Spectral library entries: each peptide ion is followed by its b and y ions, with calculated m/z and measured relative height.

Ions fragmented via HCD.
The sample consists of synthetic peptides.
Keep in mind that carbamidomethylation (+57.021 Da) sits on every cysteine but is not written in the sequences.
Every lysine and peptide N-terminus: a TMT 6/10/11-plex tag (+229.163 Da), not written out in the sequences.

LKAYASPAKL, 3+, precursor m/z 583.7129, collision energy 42
{132.102, 2} [y1]
{329.228, 13} [y4^2]
{343.254, 39} [b1]
{350.760, 44} [b2^2]
{386.278, 70} [b3^2]
{467.810, 100} [b4^2]
{489.360, 45} [y2]
{503.328, 66} [b5^2]
{546.845, 66} [b6^2]
{560.397, 36} [y3]
{595.371, 4} [b7^2]
{630.889, 19} [b8^2]
{657.450, 97} [y4]
{700.512, 15} [b2]
{703.942, 18} [y9^2]
{744.482, 43} [y5]
{771.549, 16} [b3]
{815.519, 30} [y6]
{934.613, 19} [b4]
{978.582, 13} [y7]
{1005.650, 19} [b5]
{1049.619, 11} [y8]
{1092.682, 18} [b6]
{1260.772, 5} [b8]

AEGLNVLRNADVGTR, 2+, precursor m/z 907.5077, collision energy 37
{175.119, 21} [y1]
{276.167, 2} [y2]
{301.207, 9} [b1]
{333.188, 6} [y3]
{430.250, 7} [b2]
{432.257, 100} [y4]
{487.271, 6} [b3]
{547.283, 3} [y5]
{598.851, 1} [b9^2]
{600.355, 6} [b4]
{618.321, 2} [y6]
{634.370, 1} [b10^2]
{691.883, 13} [b11^2]
{692.886, 16} [y13^2]
{714.398, 11} [b5]
{813.467, 8} [b6]
{820.452, 5} [b14^2]
{926.551, 3} [b7]
{1382.759, 19} [b11]
{1384.766, 5} [y13]

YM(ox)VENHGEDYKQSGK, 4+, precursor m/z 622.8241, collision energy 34
{376.276, 3} [y1]
{393.234, 4} [b1]
{433.297, 7} [y2]
{503.326, 12} [y5^2]
{510.245, 17} [b6^2]
{520.329, 11} [y3]
{536.291, 39} [y10^3]
{538.755, 11} [b7^2]
{540.269, 7} [b2]
{574.305, 23} [y11^3]
{584.858, 47} [y6^2]
{614.303, 20} [b11^3]
{617.320, 6} [y12^3]
{639.337, 7} [b3]
{642.372, 30} [y7^2]
{648.388, 8} [y4]
{650.342, 2} [y13^3]
{656.989, 4} [b12^3]
{660.790, 11} [b9^2]
{686.000, 1} [b13^3]
{699.354, 2} [y14^3]
{706.893, 24} [y8^2]
{735.404, 100} [y9^2]
{768.380, 10} [b4]
{803.933, 10} [y10^2]
{860.955, 6} [y11^2]
{882.423, 13} [b5]

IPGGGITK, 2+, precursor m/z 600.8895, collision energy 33
{343.254, 81} [b1]
{376.276, 8} [y1]
{429.766, 14} [y7^2]
{477.323, 9} [y2]
{647.429, 2} [y4]
{704.450, 3} [y5]
{761.472, 5} [y6]
{858.525, 100} [y7]